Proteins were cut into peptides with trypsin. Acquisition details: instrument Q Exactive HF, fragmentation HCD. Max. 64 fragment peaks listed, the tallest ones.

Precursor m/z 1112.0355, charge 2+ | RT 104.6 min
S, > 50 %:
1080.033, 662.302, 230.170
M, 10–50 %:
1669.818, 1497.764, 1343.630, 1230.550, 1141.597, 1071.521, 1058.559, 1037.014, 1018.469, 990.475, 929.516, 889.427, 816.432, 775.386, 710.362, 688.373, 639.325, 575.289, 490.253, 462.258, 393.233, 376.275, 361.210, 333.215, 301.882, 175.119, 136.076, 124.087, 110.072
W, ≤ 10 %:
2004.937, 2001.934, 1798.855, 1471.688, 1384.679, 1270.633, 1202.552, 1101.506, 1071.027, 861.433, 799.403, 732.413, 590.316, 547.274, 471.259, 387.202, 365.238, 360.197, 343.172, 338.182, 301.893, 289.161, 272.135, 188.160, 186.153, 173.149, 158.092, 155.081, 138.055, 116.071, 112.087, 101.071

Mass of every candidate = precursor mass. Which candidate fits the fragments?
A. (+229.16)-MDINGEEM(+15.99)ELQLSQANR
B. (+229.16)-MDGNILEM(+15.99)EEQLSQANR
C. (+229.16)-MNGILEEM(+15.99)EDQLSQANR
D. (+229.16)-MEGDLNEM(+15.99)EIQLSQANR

D, peptide (+229.16)-MEGDLNEM(+15.99)EIQLSQANR. Matches among the b and y ions: 11 for A, 7 for B, 7 for C and 15 for D.

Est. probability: 0.99
Fragment assignments:
175.12: y1
289.16: y2
360.20: y3
575.29: y5
688.37: y6
816.43: y7
929.52: y8
1058.56: y9
361.21: b1
490.25: b2
547.27: b3
662.30: b4
775.39: b5
889.43: b6
1018.47: b7
158.09: y1-NH3
272.14: y2-NH3
343.17: y3-NH3
799.40: y7-NH3
1141.60: y10-CH4SO
1270.63: y11-CH4SO
1384.68: y12-CH4SO
1497.76: y13-CH4SO
1669.82: y15-CH4SO
1798.86: y16-CH4SO
1101.51: b8-CH4SO
1230.55: b9-CH4SO
1343.63: b10-CH4SO
1471.69: b11-CH4SO
333.22: a1
462.26: a2
861.43: a6
990.48: a7
1080.03: p-CH4SO^2
101.07: Imm-Q
112.09: Imm-R-NH3
230.17: cleaved tag